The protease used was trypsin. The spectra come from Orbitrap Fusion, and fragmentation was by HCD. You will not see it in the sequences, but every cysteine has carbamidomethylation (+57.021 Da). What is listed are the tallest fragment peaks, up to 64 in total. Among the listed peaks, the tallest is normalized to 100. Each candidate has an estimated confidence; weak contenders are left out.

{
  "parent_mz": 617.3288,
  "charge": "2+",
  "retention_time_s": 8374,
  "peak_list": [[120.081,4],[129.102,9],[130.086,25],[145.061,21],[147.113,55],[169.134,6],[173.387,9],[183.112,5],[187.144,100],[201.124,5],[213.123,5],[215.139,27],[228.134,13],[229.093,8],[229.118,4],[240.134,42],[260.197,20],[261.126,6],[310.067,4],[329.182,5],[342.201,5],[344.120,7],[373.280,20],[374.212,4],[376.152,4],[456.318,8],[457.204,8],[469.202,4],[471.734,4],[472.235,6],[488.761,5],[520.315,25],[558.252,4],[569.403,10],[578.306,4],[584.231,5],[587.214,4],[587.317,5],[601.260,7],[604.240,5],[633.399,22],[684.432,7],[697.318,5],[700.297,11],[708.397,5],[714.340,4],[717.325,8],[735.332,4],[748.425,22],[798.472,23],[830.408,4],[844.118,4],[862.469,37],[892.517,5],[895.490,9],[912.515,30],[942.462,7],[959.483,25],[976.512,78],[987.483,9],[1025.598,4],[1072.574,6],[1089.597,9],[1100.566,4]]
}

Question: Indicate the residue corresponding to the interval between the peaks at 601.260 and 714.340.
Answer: The step is 113.080; leucine or isoleucine (L/I) has residue mass 113.084 and matches it.

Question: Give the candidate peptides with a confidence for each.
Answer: (carb)-TLNNDIM(ox)LIK [0.90]

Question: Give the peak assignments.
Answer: y8 = 976.512, y1 = 147.113, b2-H2O = 240.134, y7 = 862.469, y8-CH4SO = 912.515, y1-NH3 = 130.086, y8-NH3 = 959.483, y4 = 520.315, y7-CH4SO = 798.472, y6 = 748.425, y5 = 633.399, b1 = 145.061, y2 = 260.197, y3 = 373.280, internal-LN = 228.134, y5-CH4SO = 569.403, y1-H2O = 129.102, y9 = 1089.597, y4-CH4SO = 456.318, internal-LNND = 457.204, internal-NN = 229.093, y6-CH4SO = 684.432, b5 = 601.260, internal-NND = 344.120, y9-NH3 = 1072.574, internal-IM(ox) = 261.126, b6-NH3 = 697.318, internal-DI-CO = 201.124, b5-NH3 = 584.231, y8++ = 488.761, b6 = 714.340, internal-IM(ox)L = 374.212, y9-CH4SO = 1025.598, internal-DIM(ox) = 376.152, b4-NH3 = 469.202, internal-DI = 229.118

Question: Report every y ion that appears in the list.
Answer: y1, y2, y3, y4, y5, y6, y7, y8 and y9.

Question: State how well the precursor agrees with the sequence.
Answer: Error in ppm: -0.3 (calculated m/z 617.3290).